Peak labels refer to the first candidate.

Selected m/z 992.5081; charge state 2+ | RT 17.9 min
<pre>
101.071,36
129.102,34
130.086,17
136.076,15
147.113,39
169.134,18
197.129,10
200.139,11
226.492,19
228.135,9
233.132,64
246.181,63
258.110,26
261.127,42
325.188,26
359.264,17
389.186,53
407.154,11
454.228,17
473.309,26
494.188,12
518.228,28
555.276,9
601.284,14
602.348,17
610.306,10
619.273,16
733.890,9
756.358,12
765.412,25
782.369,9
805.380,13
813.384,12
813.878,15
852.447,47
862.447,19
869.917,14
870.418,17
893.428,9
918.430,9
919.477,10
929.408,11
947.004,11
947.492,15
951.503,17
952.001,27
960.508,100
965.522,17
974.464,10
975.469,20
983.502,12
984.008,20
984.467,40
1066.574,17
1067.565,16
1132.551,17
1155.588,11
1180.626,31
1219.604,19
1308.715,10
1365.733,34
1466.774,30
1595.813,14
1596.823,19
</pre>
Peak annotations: 101.071 = immonium Q, 129.102 = y1-H2O, 130.086 = y1-NH3, 136.076 = immonium Y, 147.113 = y1, 197.129 = b2-CH4SO, 200.139 = int. NI-CO, 228.135 = int. NI, 233.132 = a2, 246.181 = y2, 258.110 = int. QE, 261.127 = b2, 325.188 = b3-CH4SO, 359.264 = y3, 389.186 = b3, 407.154 = int. YEN, 454.228 = b4-CH4SO, 473.309 = y4, 494.188 = int. SYEN, 518.228 = b4, 555.276 = b5-CH4SO, 602.348 = y5, 610.306 = b11^2, 619.273 = b5, 733.890 = y13^2, 756.358 = b13^2, 765.412 = y6, 813.384 = b14^2, 852.447 = y7, 862.447 = y15^2, 869.917 = b15^2, 870.418 = b15^2 iso1, 918.430 = b8, 960.508 = precursor-CH4SO^2, 965.522 = y8, 983.502 = precursor-H2O^2, 984.008 = precursor-NH3^2, 1066.574 = y9, 1132.551 = b10, 1180.626 = y10, 1219.604 = b11, 1308.715 = y11, 1365.733 = y12, 1466.774 = y13, 1595.813 = y14, 1596.823 = y14 iso1
Leading candidate: M(ox)LQETGKNTLSYENIVK
Confidence: 99%
Mods: oxidation on M1 | Theoretical neutral mass: 1982.9983 Da | Error: +1.7 ppm | Share of listed intensity explained: 80% | Cleavages seen: 15 of 16 | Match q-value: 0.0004 | Protein match: DNA replication licensing factor MCM7 (MCM7, P38132) | Residues: 751-767 | Taxon: Saccharomyces cerevisiae | Measured neutral mass: 1983.002 Da

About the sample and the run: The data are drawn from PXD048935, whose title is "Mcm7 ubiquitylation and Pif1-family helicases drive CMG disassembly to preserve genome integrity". The material is from Saccharomyces cerevisiae. The study asks which proteins partner with the F-box protein Dia2 of the SCF-Dia2 ubiquitin ligase in budding yeast, and which partners depend on the Dia2 TPR domain. Protein A-tagged Dia2 or Dia2∆TPR was immunoprecipitated from S-phase cell extracts. Controls were TAP tag alone and TAP-tagged Sld5 of the CMG helicase. Sample details: strain: W303 background; material: cell extract immunoprecipitate; time: mid S-phase; extract: IgG immunoprecipitation, gel lane cut into 40 slices. The peptides result from digestion with trypsin. Instrument of acquisition: Orbitrap Exploris 480.